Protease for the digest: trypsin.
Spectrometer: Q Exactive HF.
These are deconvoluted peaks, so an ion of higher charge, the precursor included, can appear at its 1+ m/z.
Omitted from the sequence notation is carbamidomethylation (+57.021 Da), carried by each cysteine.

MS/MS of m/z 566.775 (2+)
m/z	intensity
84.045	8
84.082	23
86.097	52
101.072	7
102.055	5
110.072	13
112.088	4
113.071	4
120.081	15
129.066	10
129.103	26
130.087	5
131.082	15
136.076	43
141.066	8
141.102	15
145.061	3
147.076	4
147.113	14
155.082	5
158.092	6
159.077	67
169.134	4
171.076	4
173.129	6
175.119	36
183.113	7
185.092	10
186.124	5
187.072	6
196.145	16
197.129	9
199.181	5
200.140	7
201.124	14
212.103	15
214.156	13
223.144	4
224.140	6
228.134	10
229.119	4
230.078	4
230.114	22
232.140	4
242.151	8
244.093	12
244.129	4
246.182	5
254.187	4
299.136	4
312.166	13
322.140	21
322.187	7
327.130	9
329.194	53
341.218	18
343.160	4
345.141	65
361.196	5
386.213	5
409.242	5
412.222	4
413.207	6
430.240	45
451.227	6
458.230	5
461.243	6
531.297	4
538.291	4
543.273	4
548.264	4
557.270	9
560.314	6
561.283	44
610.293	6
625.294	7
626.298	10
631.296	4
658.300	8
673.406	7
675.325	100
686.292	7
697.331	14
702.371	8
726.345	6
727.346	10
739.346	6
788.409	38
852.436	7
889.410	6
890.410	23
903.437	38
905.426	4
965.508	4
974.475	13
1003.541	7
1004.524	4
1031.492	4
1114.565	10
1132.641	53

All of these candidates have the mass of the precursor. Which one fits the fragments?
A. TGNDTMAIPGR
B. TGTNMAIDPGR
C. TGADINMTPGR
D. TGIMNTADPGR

C: TGADINMTPGR.

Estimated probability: 0.99
What each peak is:
675.325	y6+
159.077	b2+
345.141	b4+
329.194	y3+
86.097	imm. L/I
430.240	y4+
561.283	y5+
903.437	y8+
788.409	y7+
175.119	y1+
230.114	b3+
131.082	a2+
212.103	b3-H2O+
201.124	DI-CO internal
974.475	y9+
312.166	y3-NH3+
244.093	GAD internal
228.134	IN internal
129.066	GA internal
327.130	b4-H2O+
141.066	b2-H2O+
658.300	y6-NH3+
101.072	GA-CO internal
200.140	IN-CO internal
158.092	y1-NH3+
187.072	AD internal
458.230	b5+
155.082	PG internal
343.160	DIN internal
229.119	DI internal
232.140	y2+
112.088	imm. R-NH3
1031.492	y10+
543.273	y5-H2O+